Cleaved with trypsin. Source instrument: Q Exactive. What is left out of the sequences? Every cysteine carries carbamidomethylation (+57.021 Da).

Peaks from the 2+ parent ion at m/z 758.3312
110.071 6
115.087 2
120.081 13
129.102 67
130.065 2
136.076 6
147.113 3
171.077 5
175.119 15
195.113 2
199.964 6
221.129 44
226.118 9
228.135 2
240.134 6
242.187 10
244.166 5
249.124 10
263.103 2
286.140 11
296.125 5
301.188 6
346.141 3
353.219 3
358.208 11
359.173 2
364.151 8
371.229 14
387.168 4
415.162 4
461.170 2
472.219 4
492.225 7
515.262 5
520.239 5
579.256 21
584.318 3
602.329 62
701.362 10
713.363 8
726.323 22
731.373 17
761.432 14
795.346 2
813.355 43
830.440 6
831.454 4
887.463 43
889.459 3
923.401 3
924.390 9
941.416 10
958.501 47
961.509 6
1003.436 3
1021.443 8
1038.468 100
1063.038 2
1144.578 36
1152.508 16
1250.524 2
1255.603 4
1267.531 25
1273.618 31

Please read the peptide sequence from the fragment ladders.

The 2+ precursor ion, m/z 758.3312, has neutral mass 1514.648 Da.

For the y series, read from the C-terminus and start from water plus a proton (19.018):
y1 175.119: +156.101 = R
y? 492.225: +317.106 = a gap, perhaps M + W
y? 579.256: +87.031 = S
y? 726.323: +147.067 = F
y? 813.355: +87.032 = S
y? 941.416: +128.061 = Q
y? 1038.468: +97.052 = P
y? 1152.508: +114.040 = N
y? 1267.531: +115.023 = D
From the last y ion to the whole peptide (MH+): 248.12 = a gap, perhaps F + T

b ladder, starting at 1.007 for a proton, read from the N-terminus:
b2 249.124: +248.117 = a gap, perhaps F + T
b3 364.151: +115.027 = D

The steps fix <gap 248.117>DNPQSFS<gap 317.106>R, where a mass stands for residues that they leave open.

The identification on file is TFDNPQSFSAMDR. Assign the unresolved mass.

248.117: TF, 248.116 by calculation
317.106: AMD, 317.105 by calculation
Its calculated mass is 1514.646 Da, and the precursor gives 1514.648.

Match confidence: secure
Annotated peaks: imm F at 120.081; y1 at 175.119; a2 at 221.129; int. PQ at 226.118; b2 at 249.124; int. FD at 263.103; b3-H2O at 346.141; b3 at 364.151; b4-NH3 at 461.170; y4 at 492.225; y5 at 579.256; y6 at 726.323; y7-H2O at 795.346; y7 at 813.355; y8-H2O at 923.401; y8-NH3 at 924.390; y8 at 941.416; y9-NH3 at 1021.443; y9 at 1038.468; y10 at 1152.508; y11 at 1267.531